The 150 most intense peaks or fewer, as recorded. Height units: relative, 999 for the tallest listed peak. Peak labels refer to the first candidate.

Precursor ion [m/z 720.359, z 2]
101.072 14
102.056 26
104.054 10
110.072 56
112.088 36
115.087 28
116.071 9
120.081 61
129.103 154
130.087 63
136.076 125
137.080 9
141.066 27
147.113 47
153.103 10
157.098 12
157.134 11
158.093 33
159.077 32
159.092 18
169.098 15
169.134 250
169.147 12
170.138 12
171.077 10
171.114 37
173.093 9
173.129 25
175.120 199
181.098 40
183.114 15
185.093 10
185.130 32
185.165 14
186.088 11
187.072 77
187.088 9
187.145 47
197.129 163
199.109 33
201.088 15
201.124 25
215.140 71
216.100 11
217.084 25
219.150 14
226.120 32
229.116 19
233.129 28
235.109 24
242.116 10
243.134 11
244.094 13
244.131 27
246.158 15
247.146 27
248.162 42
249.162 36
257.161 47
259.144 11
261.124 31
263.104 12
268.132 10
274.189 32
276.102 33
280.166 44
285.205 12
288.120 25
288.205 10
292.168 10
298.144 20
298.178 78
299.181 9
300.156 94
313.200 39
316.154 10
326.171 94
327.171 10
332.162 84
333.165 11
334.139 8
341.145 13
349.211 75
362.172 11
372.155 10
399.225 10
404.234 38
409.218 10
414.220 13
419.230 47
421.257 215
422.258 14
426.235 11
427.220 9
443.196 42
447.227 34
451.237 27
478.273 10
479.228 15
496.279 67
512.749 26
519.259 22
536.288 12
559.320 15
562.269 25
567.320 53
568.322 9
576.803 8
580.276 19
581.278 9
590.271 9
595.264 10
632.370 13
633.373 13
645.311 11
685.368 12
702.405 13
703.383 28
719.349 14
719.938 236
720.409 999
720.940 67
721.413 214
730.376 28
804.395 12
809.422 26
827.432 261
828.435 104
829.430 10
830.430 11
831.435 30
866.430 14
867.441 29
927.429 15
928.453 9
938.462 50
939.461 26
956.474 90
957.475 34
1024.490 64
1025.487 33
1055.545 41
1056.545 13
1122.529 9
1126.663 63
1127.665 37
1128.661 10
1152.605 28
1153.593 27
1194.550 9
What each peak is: y1 147.11, y2 248.16, y3 349.21, y4 496.28, y5 567.32, y6 730.38, y7 827.43, y7^2+ 414.22, y8 956.47, y9 1055.55, y10 1152.61, y10^2+ 576.80, b2 187.07, b3 288.12, y1-18 129.10, y1-17 130.09, y4-18 478.27, y7-18 809.42, y8-18 938.46, a2 159.08, internal-TPV-18 280.17, internal-TPV 298.18, internal-PVE 326.17, internal-PYA 332.16, internal-TPVE 427.22, internal-PYAF 479.23, internal-PYAFT 580.28, imm(E) 102.06, imm(F) 120.08, imm(Y) 136.08, imm(Y) 13C 137.08, internal-TPV 13C 299.18, internal-PVE 13C 327.17, internal-PYA 13C 333.17, y5 13C 568.32, internal-PYAFT 13C 581.28, y7 13C 828.44, y8-18 13C 939.46, y8 13C 957.48, y9 13C 1056.55
Putative IDs:
1. ADTPVEPYAFTTK | secure
Elemental formula: C66H98N14O22 | Bond coverage: 11 of 12 | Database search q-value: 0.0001 | Protein: Nucleolar GTP-binding protein 1 (NCU05289, Q7S908) | Organism: Neurospora crassa | Measured neutral mass: 1438.703 Da

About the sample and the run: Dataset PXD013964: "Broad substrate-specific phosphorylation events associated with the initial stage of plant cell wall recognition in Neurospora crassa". The sample is from Neurospora crassa. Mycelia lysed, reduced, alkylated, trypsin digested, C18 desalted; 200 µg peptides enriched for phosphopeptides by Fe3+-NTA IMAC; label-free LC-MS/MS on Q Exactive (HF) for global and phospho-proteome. Digest: trypsin.